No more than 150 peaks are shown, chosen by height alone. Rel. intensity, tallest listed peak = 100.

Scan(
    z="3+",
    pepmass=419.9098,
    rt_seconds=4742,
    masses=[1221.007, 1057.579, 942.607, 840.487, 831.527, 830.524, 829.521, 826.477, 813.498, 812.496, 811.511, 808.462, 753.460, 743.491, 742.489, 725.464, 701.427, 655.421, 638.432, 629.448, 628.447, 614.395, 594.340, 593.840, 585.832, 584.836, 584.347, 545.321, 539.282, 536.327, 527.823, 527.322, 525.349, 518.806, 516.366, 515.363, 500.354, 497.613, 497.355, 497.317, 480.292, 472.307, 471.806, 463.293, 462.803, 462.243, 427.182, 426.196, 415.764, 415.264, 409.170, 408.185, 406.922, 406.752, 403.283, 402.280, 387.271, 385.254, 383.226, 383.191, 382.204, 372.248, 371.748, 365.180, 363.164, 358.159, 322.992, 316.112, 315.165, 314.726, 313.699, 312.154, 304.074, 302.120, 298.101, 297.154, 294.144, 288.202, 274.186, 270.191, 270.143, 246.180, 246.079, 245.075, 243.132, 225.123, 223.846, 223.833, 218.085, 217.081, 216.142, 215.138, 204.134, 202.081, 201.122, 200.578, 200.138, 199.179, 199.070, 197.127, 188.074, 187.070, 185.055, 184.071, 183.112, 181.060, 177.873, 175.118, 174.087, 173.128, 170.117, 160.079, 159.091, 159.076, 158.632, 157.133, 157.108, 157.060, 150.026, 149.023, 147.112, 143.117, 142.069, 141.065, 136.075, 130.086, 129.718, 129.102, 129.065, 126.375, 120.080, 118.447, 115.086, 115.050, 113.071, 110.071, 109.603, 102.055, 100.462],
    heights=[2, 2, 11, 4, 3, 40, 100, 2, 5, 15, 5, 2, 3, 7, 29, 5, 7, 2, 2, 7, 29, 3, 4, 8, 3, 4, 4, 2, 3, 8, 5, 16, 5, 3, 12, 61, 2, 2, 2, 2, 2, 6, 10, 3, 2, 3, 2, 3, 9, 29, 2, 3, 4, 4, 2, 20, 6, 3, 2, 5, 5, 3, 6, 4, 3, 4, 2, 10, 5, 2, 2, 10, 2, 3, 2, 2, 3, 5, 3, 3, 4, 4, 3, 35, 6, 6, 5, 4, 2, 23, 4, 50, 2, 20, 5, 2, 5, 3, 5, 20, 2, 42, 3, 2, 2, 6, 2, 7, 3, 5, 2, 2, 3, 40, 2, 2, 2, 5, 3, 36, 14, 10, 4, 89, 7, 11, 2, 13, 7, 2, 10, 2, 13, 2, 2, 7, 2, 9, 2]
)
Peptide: ADEIRNISIVK
ID confidence: almost certain, 98%
Modified residues: none; Explained intensity: 41%; Cleavages seen: 6 of 10; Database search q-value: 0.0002; Neutral mass: 1256.708 Da; Order not shown by the fragments: R5-I9
Assigned peaks: 102.055 -> immonium E, 129.102 -> y1-H2O, 130.086 -> y1-NH3, 147.112 -> y1, 159.076 -> a2, 160.079 -> a2+i, 187.070 -> b2, 188.074 -> b2+i, 215.138 -> y4-NH3^2, 246.180 -> y2, 297.154 -> internal NIS-H2O, 298.101 -> b3-H2O, 315.165 -> internal NIS, 316.112 -> b3, 358.159 -> internal DEI, 406.752 -> y7-NH3^2, 415.264 -> y7^2, 415.764 -> y7^2+i, 462.803 -> y8-H2O^2, 463.293 -> y8-NH3^2, 471.806 -> y8^2, 472.307 -> y8^2+i, 497.317 -> internal IRNI, 527.322 -> y9-H2O^2, 527.823 -> y9-H2O^2+i, 536.327 -> y9^2, 584.836 -> y10-H2O^2, 593.840 -> y10^2, 594.340 -> y10^2+i, 811.511 -> y7-H2O, 812.496 -> y7-NH3, 813.498 -> y7-NH3+i, 829.521 -> y7, 830.524 -> y7+i, 831.527 -> y7+2i, 942.607 -> y8

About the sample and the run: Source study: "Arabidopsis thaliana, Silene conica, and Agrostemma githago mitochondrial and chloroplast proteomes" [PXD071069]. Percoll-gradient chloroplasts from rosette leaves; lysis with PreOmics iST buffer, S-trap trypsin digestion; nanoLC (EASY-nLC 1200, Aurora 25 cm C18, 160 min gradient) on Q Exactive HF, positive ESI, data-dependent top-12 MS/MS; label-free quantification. Sample details: organism: Arabidopsis thaliana; strain: Col-0; material: purified chloroplasts from rosette leaves; time: about 9 weeks after sowing; medium: potting mix, short day (10 h light); extract: PreOmics iST lysis, S-trap tryptic digest. The proteins were cleaved with trypsin. Instrument and fragmentation method: Q Exactive HF, HCD.